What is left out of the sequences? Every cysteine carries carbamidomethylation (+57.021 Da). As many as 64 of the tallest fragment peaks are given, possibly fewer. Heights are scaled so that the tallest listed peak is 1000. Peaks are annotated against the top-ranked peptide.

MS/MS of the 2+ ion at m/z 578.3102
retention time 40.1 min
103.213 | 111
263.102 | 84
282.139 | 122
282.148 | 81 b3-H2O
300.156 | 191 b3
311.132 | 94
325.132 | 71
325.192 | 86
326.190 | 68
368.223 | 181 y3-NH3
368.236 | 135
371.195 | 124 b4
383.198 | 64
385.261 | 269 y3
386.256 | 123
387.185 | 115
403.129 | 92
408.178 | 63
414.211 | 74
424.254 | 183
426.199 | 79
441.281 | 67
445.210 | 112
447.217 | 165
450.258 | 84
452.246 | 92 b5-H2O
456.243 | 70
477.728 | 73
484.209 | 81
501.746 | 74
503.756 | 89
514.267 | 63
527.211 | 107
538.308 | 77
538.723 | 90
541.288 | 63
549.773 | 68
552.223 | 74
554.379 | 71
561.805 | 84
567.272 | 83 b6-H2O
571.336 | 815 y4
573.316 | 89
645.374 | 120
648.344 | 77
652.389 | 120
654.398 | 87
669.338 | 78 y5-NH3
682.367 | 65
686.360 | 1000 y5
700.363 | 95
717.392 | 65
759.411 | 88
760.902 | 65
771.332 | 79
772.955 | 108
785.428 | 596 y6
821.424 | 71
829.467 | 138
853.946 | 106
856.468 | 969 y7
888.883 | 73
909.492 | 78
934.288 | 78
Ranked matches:
* EGIAVDWPIR	0.99
Modifications: none; Chemical formula: C53H82N14O15; Calculated mass: 1154.6084 Da; Mass error: -2.2 ppm; Explained intensity: 49%; Species: Caulobacter vibrioides

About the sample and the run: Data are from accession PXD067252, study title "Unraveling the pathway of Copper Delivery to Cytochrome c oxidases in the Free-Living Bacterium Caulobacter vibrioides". Species of origin: Caulobacter vibrioides NA1000. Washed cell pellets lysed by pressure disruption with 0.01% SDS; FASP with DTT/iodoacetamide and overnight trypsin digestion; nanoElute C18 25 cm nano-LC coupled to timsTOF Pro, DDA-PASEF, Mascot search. Experimental condition: strain: NA1000; material: whole cells. Digestion: trypsin. The measurements were made on timsTOF Pro.